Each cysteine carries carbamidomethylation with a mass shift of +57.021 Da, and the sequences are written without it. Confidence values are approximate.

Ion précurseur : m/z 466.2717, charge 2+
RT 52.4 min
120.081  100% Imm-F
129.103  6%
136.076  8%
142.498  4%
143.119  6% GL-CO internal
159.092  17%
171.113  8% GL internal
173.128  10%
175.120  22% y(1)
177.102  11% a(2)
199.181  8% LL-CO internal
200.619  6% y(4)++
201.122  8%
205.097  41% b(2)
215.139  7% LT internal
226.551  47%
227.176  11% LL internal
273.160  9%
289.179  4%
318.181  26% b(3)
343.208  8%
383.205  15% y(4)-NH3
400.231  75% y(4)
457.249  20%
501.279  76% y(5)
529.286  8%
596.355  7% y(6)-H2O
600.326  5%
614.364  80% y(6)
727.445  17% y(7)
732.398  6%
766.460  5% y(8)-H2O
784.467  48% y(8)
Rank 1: FGLLTPGAR
How sure: 0.99
Next best: none found
Modified residues: none
Molecular formula: C43H70N12O11
Intensity explained: 78%
Bond coverage: 6 of 8
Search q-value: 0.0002
Order taken from the database: P6-A8

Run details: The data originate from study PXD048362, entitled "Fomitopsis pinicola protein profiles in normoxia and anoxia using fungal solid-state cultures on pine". The biological source of the sample is Fomitopsis pinicola. Proteins run briefly into SDS-PAGE, excised as a single band, trypsin digested; peptides analysed by LC-MS/MS on an Orbitrap (Q-Exactive HF / Exploris 480). Enzyme used for proteolysis: trypsin. These spectra were measured on Orbitrap Exploris 480.